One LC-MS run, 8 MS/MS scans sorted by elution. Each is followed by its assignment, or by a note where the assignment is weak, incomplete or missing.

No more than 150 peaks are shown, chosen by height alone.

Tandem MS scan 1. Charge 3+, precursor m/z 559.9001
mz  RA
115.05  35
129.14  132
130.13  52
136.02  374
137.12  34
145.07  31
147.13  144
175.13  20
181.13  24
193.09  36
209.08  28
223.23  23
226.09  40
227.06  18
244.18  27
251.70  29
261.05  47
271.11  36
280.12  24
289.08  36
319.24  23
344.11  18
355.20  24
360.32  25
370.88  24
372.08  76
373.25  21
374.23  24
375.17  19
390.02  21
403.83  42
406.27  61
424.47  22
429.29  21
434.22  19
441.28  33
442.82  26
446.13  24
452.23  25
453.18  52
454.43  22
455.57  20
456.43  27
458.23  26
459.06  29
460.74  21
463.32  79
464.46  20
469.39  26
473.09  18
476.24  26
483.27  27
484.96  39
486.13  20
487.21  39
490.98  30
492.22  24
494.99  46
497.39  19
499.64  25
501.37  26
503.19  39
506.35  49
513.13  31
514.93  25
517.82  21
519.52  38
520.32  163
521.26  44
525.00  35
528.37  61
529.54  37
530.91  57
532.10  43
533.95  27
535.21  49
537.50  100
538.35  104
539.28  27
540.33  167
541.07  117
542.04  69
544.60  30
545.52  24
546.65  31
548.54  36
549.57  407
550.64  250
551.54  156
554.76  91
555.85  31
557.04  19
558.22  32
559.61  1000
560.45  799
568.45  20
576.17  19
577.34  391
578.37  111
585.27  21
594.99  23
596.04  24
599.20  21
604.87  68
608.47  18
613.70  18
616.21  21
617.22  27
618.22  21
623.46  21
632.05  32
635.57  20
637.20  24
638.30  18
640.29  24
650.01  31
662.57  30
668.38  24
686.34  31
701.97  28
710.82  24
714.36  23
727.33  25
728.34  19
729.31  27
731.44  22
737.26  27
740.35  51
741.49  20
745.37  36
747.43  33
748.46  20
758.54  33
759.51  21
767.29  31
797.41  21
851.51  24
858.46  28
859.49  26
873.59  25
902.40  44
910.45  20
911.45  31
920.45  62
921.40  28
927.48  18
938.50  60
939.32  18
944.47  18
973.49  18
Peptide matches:
1. SGGSYGGGGSGGGYGGGSGSR (secure)
Monoisotopic mass: 1676.6775 Da
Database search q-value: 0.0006
Species: Homo sapiens
Cleavage: one end was not made by the enzyme
Peaks accounted for: 136.02 Imm-Y, 175.13 y1, 271.11 b4-H2O, 289.08 b4, 319.24 y3, 403.83 b11-H2O++, 406.27 y4, 441.28 b12++, 452.23 b5, 463.32 y5, 464.46 y5 isotope, 520.32 y6, 521.26 y6 isotope, 528.37 y13++, 577.34 y7, 578.37 y7 isotope, 740.35 y8, 741.49 y8 isotope, 797.41 y9, 911.45 y11, 920.45 b13-H2O, 921.40 b13-H2O isotope, 938.50 b13, 939.32 b13 isotope

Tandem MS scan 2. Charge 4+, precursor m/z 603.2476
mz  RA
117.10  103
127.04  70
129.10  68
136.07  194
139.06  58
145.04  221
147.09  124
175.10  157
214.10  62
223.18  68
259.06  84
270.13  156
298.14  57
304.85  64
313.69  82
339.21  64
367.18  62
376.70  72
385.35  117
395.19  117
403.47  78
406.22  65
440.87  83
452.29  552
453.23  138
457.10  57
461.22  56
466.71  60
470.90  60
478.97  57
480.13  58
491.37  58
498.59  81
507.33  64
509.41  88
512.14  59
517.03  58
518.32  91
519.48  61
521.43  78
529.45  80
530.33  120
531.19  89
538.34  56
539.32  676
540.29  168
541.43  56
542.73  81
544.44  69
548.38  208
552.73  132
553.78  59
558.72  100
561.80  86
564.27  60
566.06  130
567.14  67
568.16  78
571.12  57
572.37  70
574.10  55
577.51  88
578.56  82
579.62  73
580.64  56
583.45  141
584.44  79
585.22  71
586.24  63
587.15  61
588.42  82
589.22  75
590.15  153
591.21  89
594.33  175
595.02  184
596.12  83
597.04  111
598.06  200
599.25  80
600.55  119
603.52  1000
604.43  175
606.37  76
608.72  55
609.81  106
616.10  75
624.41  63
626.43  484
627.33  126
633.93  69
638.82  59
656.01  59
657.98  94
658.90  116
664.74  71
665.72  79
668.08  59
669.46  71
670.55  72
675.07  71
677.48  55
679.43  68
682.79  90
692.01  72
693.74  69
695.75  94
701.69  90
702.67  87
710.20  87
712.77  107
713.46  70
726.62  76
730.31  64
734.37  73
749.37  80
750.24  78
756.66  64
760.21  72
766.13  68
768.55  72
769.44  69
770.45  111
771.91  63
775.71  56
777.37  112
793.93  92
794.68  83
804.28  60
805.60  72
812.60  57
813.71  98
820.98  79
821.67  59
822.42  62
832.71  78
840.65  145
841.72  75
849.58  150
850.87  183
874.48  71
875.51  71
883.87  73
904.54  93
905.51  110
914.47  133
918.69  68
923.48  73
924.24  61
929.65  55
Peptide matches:
1. GSGGGSYGSGGGGGGHGSYGSGSSSGGYR (secure)
Monoisotopic mass: 2408.9602 Da
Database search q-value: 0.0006
Species: Homo sapiens
Cleavage: one end was not made by the enzyme
Peaks accounted for: 136.07 Imm-Y, 145.04 b2, 175.10 y1, 395.19 y3, 452.29 y4, 453.23 y4 isotope, 539.32 y5, 540.29 y5 isotope, 626.43 y6, 627.33 y6 isotope, 713.46 y7, 770.45 y8, 849.58 b22++, 914.47 y10

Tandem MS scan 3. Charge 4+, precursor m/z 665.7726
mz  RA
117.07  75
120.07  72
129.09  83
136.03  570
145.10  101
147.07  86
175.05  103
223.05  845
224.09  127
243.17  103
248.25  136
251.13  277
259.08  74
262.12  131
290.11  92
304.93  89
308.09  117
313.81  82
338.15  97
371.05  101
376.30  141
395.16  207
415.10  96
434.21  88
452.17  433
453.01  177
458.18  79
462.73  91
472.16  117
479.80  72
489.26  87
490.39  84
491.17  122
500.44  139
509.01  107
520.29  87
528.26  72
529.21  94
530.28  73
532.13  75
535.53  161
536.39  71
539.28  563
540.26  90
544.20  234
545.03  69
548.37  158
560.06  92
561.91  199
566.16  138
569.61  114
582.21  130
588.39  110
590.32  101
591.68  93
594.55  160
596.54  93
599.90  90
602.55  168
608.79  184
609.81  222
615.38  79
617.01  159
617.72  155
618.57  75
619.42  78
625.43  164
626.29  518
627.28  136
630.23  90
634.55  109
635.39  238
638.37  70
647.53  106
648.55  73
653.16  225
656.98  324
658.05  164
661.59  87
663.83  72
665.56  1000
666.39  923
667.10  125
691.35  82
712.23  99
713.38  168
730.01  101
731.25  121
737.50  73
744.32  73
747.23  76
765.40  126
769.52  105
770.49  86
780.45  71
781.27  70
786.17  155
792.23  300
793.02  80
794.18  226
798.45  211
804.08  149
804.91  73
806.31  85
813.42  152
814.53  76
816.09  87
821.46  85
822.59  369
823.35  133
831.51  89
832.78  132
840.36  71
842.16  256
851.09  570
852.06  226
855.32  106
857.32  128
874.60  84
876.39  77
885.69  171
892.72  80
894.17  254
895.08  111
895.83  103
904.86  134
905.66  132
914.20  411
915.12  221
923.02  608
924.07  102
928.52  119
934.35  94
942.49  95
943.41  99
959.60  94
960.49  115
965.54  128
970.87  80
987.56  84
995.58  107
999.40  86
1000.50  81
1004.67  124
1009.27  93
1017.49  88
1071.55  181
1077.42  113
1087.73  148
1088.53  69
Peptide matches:
1. SYGSGGGSYGSGGGGGGHGSYGSGSSSGGYR (secure)
Monoisotopic mass: 2659.0556 Da
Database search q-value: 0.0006
Species: Homo sapiens
Cleavage: one end was not made by the enzyme
Peaks accounted for: 136.03 Imm-Y, 175.05 y1, 223.05 a2, 251.13 b2, 290.11 b3-H2O, 308.09 b3, 338.15 y2, 395.16 y3 or b4, 434.21 y4-H2O or b5-H2O, 452.17 y4 or b5, 491.17 b6-H2O, 539.28 y5, 540.26 y5 isotope, 626.29 y6, 627.28 y6 isotope, 653.16 b8, 713.38 y7, 765.40 y17++, 792.23 b20++, 822.59 y19++, 840.36 y9-NH3, 851.09 y20++, 855.32 b10-H2O, 857.32 y9, 894.17 y21++, 923.02 y22++, 999.40 b12-H2O, 1077.42 y11

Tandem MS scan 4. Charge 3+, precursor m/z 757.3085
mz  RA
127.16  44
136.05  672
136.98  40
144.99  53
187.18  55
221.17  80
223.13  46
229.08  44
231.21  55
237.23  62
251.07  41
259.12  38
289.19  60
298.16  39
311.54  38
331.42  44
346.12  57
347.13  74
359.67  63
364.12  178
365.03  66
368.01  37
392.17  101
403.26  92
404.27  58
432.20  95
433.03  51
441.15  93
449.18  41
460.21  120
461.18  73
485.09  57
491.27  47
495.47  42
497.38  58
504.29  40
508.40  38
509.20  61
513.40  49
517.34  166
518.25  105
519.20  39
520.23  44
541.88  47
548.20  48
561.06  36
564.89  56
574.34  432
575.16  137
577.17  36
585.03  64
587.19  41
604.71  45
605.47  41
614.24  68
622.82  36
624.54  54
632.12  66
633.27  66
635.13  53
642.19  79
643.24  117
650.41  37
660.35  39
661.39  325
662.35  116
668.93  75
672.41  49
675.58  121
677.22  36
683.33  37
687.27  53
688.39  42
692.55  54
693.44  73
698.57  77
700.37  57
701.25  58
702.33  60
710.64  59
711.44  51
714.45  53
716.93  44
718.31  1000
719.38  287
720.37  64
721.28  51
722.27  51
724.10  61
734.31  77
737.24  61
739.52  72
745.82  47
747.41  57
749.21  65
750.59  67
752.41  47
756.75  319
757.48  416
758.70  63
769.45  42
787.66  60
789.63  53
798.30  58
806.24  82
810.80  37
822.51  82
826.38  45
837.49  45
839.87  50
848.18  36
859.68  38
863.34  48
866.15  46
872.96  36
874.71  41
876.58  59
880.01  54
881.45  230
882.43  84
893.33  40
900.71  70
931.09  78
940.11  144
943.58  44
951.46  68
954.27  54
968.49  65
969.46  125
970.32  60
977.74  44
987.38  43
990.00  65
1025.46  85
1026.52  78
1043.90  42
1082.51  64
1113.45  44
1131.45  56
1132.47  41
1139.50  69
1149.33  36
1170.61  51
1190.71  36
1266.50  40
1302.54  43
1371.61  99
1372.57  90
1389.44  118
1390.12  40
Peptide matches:
1. GGGGYGSGGSSYGSGGGSYGSGGGGGGGR (secure)
Monoisotopic mass: 2268.9016 Da
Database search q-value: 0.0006
Species: Homo sapiens
Cleavage: one end was not made by the enzyme
Peaks accounted for: 136.05 Imm-Y, 229.08 b4, 289.19 y3, 364.12 a5, 392.17 b5, 403.26 y5, 432.20 b6-NH3 or y11-H2O++, 441.15 y11++, 449.18 b6, 460.21 y6, 517.34 y7, 574.34 y8, 575.16 y8 isotope, 661.39 y9, 662.35 y9 isotope, 700.37 y10-H2O, 718.31 y10, 719.38 y10 isotope, 737.24 b10, 881.45 y11, 882.43 y11 isotope, 940.11 y24++, 968.49 y12, 969.46 b12-H2O, 970.32 b12-H2O isotope, 987.38 b12, 1025.46 y13, 1082.51 y14, 1131.45 b14, 1132.47 b14 isotope, 1139.50 y15, 1302.54 b17, 1371.61 b18-H2O, 1372.57 b18-H2O isotope, 1389.44 b18

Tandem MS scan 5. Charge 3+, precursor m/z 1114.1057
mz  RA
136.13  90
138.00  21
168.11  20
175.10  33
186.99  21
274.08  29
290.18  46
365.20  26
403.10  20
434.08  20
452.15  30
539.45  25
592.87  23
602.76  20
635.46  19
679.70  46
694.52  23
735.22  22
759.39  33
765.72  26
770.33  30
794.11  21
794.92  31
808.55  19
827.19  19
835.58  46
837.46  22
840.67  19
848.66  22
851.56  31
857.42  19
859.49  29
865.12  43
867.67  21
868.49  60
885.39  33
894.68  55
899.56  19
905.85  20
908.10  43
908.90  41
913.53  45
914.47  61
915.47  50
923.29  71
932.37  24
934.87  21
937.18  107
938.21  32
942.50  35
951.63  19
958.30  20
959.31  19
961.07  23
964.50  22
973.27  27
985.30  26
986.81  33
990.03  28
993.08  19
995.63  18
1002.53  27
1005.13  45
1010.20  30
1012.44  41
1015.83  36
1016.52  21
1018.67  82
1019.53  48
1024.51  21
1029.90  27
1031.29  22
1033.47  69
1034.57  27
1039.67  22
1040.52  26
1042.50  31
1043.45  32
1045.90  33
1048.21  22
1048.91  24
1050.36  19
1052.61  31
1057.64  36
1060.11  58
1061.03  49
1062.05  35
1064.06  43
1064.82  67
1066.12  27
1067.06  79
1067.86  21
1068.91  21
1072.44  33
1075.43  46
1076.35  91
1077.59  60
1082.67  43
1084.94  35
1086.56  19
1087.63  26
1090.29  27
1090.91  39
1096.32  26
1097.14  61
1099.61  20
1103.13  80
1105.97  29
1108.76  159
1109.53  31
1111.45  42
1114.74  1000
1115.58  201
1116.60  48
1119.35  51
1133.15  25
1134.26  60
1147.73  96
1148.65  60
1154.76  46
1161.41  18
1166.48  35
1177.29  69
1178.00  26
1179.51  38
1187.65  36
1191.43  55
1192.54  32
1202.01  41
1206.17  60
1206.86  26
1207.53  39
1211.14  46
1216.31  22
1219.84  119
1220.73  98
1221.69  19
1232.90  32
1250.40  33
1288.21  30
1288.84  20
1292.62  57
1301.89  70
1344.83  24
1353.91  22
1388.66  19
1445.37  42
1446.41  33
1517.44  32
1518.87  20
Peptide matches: none found

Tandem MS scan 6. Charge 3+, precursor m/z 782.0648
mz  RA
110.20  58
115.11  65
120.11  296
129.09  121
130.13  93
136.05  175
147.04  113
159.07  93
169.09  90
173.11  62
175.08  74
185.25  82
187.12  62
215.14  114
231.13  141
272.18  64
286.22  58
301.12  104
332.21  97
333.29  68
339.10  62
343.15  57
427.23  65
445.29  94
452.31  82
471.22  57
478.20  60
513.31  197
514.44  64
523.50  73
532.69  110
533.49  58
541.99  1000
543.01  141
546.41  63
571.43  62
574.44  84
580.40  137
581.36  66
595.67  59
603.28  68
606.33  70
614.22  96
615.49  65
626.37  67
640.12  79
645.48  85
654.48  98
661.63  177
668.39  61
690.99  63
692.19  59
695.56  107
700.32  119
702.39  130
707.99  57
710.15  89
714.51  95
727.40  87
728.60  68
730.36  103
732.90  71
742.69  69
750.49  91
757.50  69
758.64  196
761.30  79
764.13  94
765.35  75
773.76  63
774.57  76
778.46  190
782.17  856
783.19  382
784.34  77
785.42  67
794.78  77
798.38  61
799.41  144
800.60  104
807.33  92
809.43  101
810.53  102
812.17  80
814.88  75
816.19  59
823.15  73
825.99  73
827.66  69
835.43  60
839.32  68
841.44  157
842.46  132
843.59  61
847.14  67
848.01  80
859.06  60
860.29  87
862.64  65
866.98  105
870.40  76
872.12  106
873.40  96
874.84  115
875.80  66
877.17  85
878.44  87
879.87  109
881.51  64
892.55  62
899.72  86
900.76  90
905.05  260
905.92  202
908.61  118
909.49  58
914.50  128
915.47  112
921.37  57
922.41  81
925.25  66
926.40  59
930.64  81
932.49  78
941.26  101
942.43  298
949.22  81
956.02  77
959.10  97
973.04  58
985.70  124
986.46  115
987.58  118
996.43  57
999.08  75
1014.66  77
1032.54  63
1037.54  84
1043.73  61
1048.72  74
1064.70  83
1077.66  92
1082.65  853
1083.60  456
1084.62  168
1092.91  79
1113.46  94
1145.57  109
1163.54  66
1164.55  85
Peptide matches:
1. TETITGFQVDAVPAN[Deamidated]GQTPIQR (probable)
Monoisotopic mass: 2343.1707 Da
Species: Homo sapiens
Peaks accounted for: 120.11 Imm-F, 175.08 y1, 231.13 b2, 286.22 y2-NH3, 332.21 b3, 427.23 b4-H2O, 445.29 b4, 513.31 y4, 514.44 y4 isotope, 541.99 y10++, 546.41 b5, 603.28 b6, 750.49 b7, 799.41 y7, 878.44 b8, 914.50 y8, 1082.65 y10, 1083.60 y10 isotope, 1145.57 b11-H2O, 1163.54 b11

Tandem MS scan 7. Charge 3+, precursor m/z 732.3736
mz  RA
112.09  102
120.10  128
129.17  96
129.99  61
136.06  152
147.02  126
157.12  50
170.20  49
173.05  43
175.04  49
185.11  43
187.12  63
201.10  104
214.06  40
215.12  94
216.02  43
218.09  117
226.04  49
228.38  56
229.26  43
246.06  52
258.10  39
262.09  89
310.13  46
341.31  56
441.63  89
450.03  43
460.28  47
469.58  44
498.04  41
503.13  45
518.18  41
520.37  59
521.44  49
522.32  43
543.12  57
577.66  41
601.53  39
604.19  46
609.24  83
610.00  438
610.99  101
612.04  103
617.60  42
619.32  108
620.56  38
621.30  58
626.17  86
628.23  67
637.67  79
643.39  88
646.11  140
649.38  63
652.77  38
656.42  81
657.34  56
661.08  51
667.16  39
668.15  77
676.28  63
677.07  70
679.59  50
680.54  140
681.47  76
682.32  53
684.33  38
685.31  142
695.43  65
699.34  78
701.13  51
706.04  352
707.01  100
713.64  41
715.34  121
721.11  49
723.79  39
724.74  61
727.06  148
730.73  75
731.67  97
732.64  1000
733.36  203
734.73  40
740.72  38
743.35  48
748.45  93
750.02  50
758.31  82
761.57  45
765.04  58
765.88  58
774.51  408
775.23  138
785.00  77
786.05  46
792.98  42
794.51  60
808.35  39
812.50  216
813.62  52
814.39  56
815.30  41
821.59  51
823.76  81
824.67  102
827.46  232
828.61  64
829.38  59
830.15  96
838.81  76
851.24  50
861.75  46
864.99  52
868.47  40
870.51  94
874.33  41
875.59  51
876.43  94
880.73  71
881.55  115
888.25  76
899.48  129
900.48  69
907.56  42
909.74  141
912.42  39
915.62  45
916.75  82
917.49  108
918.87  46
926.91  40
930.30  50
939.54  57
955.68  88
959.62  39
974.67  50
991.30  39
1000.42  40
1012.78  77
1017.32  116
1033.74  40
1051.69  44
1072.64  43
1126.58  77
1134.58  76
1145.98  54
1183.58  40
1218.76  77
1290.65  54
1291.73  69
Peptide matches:
1. EREQIK[Formyl]SLNNQFASFIDK (probable)
Monoisotopic mass: 2194.1018 Da
Species: Homo sapiens
Peaks accounted for: 120.10 Imm-F, 129.17 y1-H2O, 262.09 y2, 522.32 y4, 656.42 b5, 680.54 y6, 681.47 y6 isotope, 685.31 b11++, 812.50 b6, 813.62 b6 isotope, 827.46 y7, 828.61 y7 isotope, 899.48 b7, 900.48 b7 isotope, 955.68 y16++, 1033.74 y17++, 1126.58 b9, 1183.58 y10

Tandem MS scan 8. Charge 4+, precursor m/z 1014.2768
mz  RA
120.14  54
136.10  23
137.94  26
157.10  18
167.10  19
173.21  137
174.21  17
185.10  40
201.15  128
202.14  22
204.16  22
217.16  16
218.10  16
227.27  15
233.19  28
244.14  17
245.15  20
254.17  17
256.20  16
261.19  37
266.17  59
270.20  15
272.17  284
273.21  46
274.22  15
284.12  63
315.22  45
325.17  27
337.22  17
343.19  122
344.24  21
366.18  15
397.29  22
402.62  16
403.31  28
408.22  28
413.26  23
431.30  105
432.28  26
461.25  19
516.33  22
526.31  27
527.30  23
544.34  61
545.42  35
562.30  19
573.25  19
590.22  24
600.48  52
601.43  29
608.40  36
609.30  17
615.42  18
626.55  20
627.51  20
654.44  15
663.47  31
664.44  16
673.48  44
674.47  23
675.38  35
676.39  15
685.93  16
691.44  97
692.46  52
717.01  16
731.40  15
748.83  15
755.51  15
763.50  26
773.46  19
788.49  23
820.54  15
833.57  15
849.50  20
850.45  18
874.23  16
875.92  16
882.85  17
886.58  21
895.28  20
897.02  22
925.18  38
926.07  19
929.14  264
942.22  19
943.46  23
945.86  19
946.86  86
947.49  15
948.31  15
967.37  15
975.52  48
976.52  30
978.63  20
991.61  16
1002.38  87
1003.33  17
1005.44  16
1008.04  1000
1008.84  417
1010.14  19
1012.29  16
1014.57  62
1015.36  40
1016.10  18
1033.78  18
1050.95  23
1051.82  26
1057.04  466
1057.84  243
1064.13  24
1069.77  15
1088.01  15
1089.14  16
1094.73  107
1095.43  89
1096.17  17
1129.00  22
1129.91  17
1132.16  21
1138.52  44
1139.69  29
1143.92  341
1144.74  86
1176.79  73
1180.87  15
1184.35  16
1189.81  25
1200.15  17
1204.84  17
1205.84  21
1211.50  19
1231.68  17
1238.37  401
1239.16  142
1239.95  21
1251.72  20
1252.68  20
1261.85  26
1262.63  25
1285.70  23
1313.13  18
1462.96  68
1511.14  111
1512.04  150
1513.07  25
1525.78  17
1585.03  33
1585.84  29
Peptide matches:
1. TVAAPSVFIFPPSDEQLKSGTASVVC[Carbamidomethyl]LLNNFYPREAK with an M+1 precursor (favoured)
Peaks accounted for: 120.14 Imm-F, 136.10 Imm-Y, 173.21 a2, 201.15 b2, 272.17 b3, 325.17 b4-H2O, 343.19 b4, 600.48 y5, 608.40 b7-H2O, 609.30 b7-H2O isotope, 763.50 y6, 886.58 b9, 1008.04 b19++, 1138.52 y9, 1139.69 y9 isotope, 1251.72 y10, 1511.14 y27++

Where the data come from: Sample origin: Homo sapiens. Experimental condition: material: neuron-derived exosomes from blood plasma; clinical group: Parkinson disease; extract: L1CAM immunocapture, S-trap tryptic digest. Protease used: trypsin. Instrument and fragmentation method: Orbitrap Fusion, HCD. Fragments were measured at unit resolution, so match them within 0.5 m/z.